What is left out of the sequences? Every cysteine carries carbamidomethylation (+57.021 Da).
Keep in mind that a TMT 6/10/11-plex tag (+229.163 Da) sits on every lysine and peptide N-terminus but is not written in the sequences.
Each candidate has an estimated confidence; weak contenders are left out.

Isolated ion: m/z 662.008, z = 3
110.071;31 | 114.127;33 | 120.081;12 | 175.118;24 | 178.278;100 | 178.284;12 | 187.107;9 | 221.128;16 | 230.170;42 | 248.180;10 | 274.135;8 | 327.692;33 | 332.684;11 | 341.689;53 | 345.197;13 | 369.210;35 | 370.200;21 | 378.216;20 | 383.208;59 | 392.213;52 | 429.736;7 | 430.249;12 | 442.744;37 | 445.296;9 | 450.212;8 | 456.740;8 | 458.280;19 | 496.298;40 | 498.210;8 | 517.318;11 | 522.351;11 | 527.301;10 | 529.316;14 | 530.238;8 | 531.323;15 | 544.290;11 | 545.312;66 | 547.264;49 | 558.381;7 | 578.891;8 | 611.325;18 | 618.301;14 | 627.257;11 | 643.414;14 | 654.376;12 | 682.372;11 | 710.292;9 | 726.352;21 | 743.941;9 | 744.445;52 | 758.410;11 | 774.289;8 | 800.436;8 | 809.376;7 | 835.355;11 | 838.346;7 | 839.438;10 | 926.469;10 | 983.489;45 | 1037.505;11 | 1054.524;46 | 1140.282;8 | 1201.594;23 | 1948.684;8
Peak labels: 175.118 (y1 +R) | 496.298 (y4 +LHA) | 611.325 (y5 +D) | 726.352 (y6 +D) | 839.438 (y7 +L) | 926.469 (y8 +S) | 983.489 (y9 +G) | 1054.524 (y10 +A) | 1201.594 (y11 +F) | 345.197 (b1 +D) | 458.280 (b2 +L) | 545.312 (b3 +S) | 682.372 (b4 +H) | 341.689 (b4^2+) | 392.213 (b5^2+ +T) | 1037.505 (y10-17) | 527.301 (b3-18) | 332.684 (b4-18^2+) | 456.740 (b6-18^2+) | 517.318 (a3) | 654.376 (a4) | 110.071 (H immonium) | 120.081 (F immonium) | 230.170 (cleaved tag)
Rank 1: DLSHTFAGSLDDLHAR
P(correct): 99%
Not ruled out: none
Modified residues: only the fixed ones
Share of listed intensity explained: 45%
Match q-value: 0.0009
Cleavage: one end was not made by the enzyme

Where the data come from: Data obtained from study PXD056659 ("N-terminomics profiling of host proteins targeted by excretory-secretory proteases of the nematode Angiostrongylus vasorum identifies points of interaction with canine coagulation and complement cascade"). The study's record names Canis lupus familiaris and Angiostrongylus vasorum. Peptides were produced with trypsin as the protease. Acquired on Orbitrap Fusion Lumos with HCD.